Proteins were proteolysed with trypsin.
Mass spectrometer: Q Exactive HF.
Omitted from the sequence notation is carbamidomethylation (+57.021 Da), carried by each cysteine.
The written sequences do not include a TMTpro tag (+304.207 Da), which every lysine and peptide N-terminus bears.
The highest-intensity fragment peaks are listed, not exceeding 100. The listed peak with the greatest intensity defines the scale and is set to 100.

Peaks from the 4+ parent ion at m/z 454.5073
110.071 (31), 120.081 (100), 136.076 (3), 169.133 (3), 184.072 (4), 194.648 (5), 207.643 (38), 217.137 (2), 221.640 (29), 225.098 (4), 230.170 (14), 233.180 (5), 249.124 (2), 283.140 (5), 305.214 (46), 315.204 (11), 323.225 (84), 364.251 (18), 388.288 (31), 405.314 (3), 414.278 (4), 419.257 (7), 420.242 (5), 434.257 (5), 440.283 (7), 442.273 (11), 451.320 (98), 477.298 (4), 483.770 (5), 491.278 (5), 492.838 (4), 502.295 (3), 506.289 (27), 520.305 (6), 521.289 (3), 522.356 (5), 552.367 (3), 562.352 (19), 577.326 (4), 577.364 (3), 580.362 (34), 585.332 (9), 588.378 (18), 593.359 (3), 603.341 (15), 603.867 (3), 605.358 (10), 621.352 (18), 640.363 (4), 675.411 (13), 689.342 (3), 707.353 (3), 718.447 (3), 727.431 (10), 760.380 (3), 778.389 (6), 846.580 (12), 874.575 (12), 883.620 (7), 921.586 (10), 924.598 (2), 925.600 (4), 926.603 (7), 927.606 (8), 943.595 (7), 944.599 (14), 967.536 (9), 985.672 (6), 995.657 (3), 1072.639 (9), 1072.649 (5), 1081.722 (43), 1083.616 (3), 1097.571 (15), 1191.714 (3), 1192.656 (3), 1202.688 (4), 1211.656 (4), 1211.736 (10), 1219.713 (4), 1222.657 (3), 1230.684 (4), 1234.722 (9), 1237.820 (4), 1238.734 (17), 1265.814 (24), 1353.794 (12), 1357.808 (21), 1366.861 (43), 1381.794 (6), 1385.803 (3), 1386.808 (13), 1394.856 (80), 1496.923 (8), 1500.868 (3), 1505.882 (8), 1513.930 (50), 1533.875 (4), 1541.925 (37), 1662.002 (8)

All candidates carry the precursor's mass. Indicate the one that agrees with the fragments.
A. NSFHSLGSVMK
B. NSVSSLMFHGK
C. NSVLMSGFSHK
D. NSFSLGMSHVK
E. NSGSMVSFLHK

C; NSVLMSGFSHK. Matched b and y ion counts: 3 for A, 4 for B, 9 for C, 3 for D and 4 for E.

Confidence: 0.99
Explained peaks: {"120.081": "immonium F", "451.320": "y1", "305.214": "cleaved tag", "110.071": "immonium H", "506.289": "b2", "588.378": "y2", "1097.571": "y7", "675.411": "y3", "605.358": "b3", "419.257": "b1", "483.770": "y6(2+)", "577.364": "a3", "1192.656": "y8-H2O", "718.447": "b4"}